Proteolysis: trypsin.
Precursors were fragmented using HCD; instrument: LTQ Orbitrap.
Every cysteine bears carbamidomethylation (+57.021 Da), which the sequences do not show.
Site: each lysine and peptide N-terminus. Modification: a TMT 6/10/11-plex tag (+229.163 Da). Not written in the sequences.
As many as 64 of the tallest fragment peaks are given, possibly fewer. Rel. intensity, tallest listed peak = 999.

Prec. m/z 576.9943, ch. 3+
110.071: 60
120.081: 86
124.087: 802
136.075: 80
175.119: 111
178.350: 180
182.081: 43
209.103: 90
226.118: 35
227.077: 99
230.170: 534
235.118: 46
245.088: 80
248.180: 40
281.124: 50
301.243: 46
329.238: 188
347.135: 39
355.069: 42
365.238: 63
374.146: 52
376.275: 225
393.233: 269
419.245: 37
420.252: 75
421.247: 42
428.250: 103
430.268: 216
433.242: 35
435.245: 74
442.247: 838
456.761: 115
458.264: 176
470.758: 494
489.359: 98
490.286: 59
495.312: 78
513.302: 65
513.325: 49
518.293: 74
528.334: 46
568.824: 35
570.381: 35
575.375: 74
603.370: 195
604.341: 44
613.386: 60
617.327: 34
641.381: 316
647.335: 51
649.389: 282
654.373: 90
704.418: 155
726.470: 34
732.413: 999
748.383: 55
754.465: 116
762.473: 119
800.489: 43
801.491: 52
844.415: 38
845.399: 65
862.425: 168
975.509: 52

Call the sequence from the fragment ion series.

For the precursor at m/z 576.9943 in charge state 3+, the neutral mass is 1727.961 Da.

The y series goes from the C-terminus, and its starting value is water plus a proton (19.018):
y1 175.119: +156.101 = R
y? 518.293: +343.174 = a stretch of undetermined residues
y? 647.335: +129.042 = E
y? 748.383: +101.048 = T
y? 862.425: +114.042 = N
y? 975.509: +113.084 = L/I
Last y -> MH+ (whole peptide): 753.46 = a stretch of undetermined residues

b-ion series, N-terminus onward, starting at 1.007 (a proton):
b1 329.238: +328.231 = V with the terminal +229.16
b3 513.325: +184.087 = possibly P + S
b4 641.381: +128.056 = Q
b5 754.465: +113.084 = L/I

Result: V{184.087}QLLNTE{343.174}R, incomplete where a mass is shown. L = Leu or Ile.

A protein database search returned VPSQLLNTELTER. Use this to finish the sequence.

184.087 = PS (calculated 184.085)
343.174 = LTE (calculated 343.174)
Whole peptide: calculated 1727.962 Da, measured 1727.961.

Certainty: very strong, 99%
Fragment annotation: 230.170 (cleaved tag); 641.381 (b4); 329.238 (b1); 862.425 (y7); 754.465 (b5); 175.119 (y1); 495.312 (b3-H2O); 518.293 (y4); 845.399 (y7-NH3); 613.386 (a4); 748.383 (y6); 975.509 (y8); 647.335 (y5); 513.325 (b3); 301.243 (a1); 844.415 (y7-H2O); 726.470 (a5)